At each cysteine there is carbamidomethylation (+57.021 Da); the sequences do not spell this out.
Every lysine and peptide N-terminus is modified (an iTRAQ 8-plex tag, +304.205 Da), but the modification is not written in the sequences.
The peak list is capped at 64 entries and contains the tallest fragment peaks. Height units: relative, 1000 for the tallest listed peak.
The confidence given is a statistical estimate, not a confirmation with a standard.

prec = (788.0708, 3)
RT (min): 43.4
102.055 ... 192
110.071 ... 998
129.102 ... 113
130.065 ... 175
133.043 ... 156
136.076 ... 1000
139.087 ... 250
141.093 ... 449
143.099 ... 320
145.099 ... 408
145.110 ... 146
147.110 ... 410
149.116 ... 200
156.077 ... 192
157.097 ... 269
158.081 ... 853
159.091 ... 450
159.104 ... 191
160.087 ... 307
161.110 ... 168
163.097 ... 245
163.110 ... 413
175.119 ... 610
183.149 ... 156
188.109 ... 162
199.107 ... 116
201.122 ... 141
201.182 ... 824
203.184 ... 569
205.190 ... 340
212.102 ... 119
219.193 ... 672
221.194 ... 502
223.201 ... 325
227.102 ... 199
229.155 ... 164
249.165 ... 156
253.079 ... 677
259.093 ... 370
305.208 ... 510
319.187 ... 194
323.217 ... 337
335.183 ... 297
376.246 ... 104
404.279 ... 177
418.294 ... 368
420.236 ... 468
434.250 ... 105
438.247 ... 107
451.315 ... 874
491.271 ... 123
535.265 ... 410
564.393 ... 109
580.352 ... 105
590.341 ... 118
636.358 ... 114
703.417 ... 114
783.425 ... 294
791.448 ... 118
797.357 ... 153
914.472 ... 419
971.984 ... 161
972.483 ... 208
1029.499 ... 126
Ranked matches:
1. DN(deam)FDLLGEATAEQPRPQR, 55%
2. something unlisted, 45%
Observed mass: 2361.191 Da
Ions assigned: 175.119 = y1; 491.271 = y8 2+; 783.425 = y14 2+; 914.472 = y16 2+; 971.984 = y17 2+; 420.236 = b1; 535.265 = b2; 797.357 = b4; 636.358 = y5-NH3; 102.055 = E immonium; 972.483 = y17 2+ M+1

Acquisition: The specimen is from Penaeus vannamei. The sample: material: hepatopancreas; treatment: white spot syndrome virus infection; time: 12 h post infection. Enzyme used for proteolysis: trypsin. Instrument | Q Exactive HF.